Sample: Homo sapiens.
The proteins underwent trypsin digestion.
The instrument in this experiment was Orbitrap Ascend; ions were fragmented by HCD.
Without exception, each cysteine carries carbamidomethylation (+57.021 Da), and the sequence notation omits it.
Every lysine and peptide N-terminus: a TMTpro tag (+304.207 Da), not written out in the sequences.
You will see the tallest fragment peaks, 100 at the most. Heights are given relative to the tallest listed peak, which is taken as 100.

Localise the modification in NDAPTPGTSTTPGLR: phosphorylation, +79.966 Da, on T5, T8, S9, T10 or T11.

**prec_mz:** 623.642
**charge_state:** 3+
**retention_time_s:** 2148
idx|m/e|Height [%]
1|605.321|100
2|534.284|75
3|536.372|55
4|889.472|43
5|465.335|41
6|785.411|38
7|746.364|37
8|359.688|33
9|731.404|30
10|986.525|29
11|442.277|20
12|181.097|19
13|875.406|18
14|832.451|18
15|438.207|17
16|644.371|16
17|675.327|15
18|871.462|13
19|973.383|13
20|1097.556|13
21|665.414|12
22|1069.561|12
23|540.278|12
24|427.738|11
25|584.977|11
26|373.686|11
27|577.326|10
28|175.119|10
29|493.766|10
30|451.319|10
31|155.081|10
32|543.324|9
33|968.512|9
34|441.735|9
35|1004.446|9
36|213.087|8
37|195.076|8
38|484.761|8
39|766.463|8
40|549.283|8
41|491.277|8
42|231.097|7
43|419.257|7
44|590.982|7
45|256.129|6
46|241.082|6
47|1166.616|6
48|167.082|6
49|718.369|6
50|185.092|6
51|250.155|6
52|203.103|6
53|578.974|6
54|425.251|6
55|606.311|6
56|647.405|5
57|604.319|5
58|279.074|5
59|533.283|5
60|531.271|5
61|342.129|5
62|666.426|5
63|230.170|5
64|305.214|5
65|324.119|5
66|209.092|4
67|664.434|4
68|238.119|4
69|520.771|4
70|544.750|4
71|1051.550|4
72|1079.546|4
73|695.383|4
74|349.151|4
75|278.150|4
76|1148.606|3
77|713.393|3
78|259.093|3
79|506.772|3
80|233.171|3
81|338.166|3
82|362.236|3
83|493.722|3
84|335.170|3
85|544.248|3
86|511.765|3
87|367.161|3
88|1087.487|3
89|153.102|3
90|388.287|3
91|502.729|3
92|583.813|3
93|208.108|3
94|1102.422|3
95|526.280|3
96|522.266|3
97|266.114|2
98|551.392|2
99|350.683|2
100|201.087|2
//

What is seen for y8+ at 832.451, y9+ at 889.472 and y10+ at 986.525 fits T5 and does not fit T8. The site that agrees with y7+ at 731.404, y9+ at 889.472 and y10+ at 986.525 is T5 and not S9. The modification must be on T5, not on T10, to fit y7+ at 731.404, y9+ at 889.472 and y10+ at 986.525. The site turns out to be T5: NDAPT(ph)PGTSTTPGLR.

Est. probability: 99%
Assignments:
internal-PG: 155.081
y1+: 175.119
internal-TT-H2O: 185.092
internal-TT: 203.103
internal-PGT-H2O: 238.119
internal-PGT: 256.129
internal-PT(ph): 279.074
cleaved tag: 305.214
b1+: 419.257
y4-NH3+: 425.251
y4+: 442.277
y10-H2O++: 484.761
y10++: 493.766
b2+: 534.284
y5+: 543.324
a3+: 577.326
y12-H3PO4++: 583.813
parent-H3PO4+++: 590.982
b3+: 605.321
y6+: 644.371
y7-H2O+: 713.393
y7+: 731.404
b5-H3PO4+: 785.411
y8+: 832.451
y9-H2O+: 871.462
y9+: 889.472
y10-H2O+: 968.512
y10+: 986.525
y11-H3PO4+: 1069.561
y12-H3PO4+: 1166.616